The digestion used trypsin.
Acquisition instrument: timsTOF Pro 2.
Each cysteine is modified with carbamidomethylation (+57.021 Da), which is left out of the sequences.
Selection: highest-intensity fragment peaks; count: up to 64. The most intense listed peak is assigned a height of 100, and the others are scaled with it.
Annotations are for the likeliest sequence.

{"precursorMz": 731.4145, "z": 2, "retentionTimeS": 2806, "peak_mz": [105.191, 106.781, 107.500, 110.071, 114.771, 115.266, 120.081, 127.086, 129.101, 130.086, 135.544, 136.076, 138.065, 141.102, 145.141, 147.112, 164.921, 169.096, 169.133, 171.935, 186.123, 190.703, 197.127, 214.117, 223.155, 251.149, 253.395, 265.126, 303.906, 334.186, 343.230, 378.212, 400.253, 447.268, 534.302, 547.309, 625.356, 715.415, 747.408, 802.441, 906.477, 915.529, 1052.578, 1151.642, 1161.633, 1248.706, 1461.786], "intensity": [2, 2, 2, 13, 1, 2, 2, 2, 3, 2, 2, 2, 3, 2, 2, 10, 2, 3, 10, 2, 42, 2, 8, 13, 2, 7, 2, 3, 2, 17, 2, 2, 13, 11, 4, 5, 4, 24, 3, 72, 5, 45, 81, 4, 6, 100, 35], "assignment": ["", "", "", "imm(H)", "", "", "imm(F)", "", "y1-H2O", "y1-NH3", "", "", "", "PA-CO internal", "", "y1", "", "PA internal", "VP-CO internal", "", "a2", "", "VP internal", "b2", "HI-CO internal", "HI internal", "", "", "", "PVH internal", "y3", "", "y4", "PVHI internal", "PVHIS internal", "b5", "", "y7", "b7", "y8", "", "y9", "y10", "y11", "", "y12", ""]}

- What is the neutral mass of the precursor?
  Applying (m/z − 1.00728) × 2 yields 1460.814 Da.

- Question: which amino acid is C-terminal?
  Lysine (K).

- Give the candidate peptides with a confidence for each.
  NVPVHISPAFGPVK (confidence 99%)

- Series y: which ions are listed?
  y1, y3, y4, y7, y8, y9, y10, y11 and y12.

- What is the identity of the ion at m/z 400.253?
  Peak m/z 400.253 -> y4: the last 4 residues (GPVK), charge 1+.

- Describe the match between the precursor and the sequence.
  Theoretical m/z = 731.4143, thus error = +0.3 ppm.

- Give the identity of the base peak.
  m/z 1248.706 = y12; the last 12 residues (PVHISPAFGPVK), charge 1+.